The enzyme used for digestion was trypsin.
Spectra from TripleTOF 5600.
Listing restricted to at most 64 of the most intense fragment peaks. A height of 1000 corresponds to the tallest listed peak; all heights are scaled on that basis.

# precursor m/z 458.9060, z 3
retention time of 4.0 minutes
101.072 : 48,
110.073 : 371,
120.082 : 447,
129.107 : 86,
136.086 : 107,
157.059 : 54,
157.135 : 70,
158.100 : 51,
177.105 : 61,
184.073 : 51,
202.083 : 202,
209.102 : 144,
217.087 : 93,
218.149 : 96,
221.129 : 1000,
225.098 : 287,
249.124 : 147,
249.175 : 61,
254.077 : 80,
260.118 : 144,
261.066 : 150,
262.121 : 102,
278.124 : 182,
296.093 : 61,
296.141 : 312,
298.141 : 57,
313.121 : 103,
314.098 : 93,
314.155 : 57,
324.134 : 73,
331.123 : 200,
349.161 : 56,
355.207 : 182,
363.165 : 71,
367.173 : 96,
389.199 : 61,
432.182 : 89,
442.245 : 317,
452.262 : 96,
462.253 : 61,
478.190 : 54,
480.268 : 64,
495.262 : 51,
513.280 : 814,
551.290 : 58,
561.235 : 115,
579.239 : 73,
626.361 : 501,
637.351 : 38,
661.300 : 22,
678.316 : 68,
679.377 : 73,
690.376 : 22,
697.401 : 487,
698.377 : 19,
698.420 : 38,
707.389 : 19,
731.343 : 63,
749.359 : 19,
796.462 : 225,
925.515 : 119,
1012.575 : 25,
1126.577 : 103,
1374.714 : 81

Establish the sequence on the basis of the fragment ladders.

Precursor at m/z 458.9060 and 3+, hence neutral mass 1373.696 Da.

y ladder as read from the C-terminus, with water plus a proton (19.018) as the base:
y2 218.149: +199.131 = a gap (could be A + K, in either order)
y3 355.207: +137.058 = H
y4 442.245: +87.038 = S
y5 513.280: +71.035 = A
y6 626.361: +113.081 = L/I
y7 697.401: +71.040 = A
y8 796.462: +99.061 = V
y9 925.515: +129.053 = E
y11 1126.577: +201.062 = a gap (could be N + S, in either order)
Remaining mass between the last y ion and MH+: 248.13 = a gap (could be F + T, in either order)

Beginning at a proton (1.007), read the b ions from the N-terminus:
b2 249.124: +248.117 = a gap (could be F + T, in either order)
b3 363.165: +114.041 = N
b5 579.239: +216.074 = a gap (could be D + T, or E + S, in either order)
b6 678.316: +99.077 = V
b7 749.359: +71.043 = A

From b 363.165, y 925.515 and the neutral mass: 87.03 = S

What the steps support is [248.117 Da]NSEVALASH[199.131 Da]; they leave the rest open. Any L could be I.

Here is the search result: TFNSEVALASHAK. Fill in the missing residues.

248.117: TF, 248.116 by calculation
199.131: AK, 199.132 by calculation
The peptide's calculated mass is 1373.694 Da.

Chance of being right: 0.99
Assignments: 218.15 (y2+) | 355.21 (y3+) | 442.25 (y4+) | 513.28 (y5+) | 626.36 (y6+) | 697.40 (y7+) | 796.46 (y8+) | 925.52 (y9+) | 1126.58 (y11+) | 249.12 (b2+) | 363.17 (b3+) | 579.24 (b5+) | 678.32 (b6+) | 749.36 (b7+) | 495.26 (y5-H2O+) | 679.38 (y7-H2O+) | 432.18 (b4-H2O+) | 561.24 (b5-H2O+) | 731.34 (b7-H2O+) | 221.13 (a2+) | 184.07 (internal NS-H2O) | 202.08 (internal NS) | 209.10 (internal HA) | 225.10 (internal SH) | 262.12 (internal FN) | 331.12 (internal NSE) | 367.17 (internal ASHA) | 110.07 (imm(H)) | 120.08 (imm(F))